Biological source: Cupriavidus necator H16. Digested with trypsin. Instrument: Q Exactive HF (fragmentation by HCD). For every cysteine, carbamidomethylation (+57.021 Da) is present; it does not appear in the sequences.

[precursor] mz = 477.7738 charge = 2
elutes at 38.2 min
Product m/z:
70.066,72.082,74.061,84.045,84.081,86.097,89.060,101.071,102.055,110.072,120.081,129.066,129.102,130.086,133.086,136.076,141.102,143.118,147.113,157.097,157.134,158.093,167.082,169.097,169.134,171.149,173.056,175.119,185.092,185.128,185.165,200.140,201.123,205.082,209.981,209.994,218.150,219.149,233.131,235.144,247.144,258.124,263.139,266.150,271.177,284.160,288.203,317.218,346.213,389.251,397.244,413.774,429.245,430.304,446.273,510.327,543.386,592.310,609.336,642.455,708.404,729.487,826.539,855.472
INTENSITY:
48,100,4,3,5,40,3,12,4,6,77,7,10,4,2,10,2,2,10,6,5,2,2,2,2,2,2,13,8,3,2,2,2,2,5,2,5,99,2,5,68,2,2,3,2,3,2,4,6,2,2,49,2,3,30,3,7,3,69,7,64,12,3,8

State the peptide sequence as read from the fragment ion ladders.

From precursor m/z 477.7738 and charge 2+, the neutral mass comes to 953.533 Da.

y series, read from the C-terminus, starting from water plus a proton (19.018):
y1 175.119: +156.101 = R
y2 288.203: +113.084 = L/I
y3 389.251: +101.048 = T
y4 446.273: +57.022 = G
y5 609.336: +163.063 = Y
y6 708.404: +99.068 = V
y7 855.472: +147.068 = F
From the last y ion up to MH+: 99.07 = V

With a proton (1.007) as the starting point, the b ladder from the N-terminus reads:
b2 247.144: +246.137 = perhaps F + V (order unknown)
b3 346.213: +99.069 = V

The sequence assigned to this spectrum is VFVYGTLR, and its computed mass is 953.533 Da. Note that the steps do not separate L from I.

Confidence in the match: firm, 99%
Explained peaks: 72.082 is immonium V | 74.061 is immonium T | 86.097 is immonium L/I | 120.081 is immonium F | 136.076 is immonium Y | 158.093 is y1-NH3+ | 175.119 is y1+ | 219.149 is a2+ | 235.144 is VY-CO internal | 247.144 is b2+ | 263.139 is VY internal | 271.177 is y2-NH3+ | 288.203 is y2+ | 346.213 is b3+ | 389.251 is y3+ | 429.245 is y4-NH3+ | 446.273 is y4+ | 592.310 is y5-NH3+ | 609.336 is y5+ | 708.404 is y6+ | 855.472 is y7+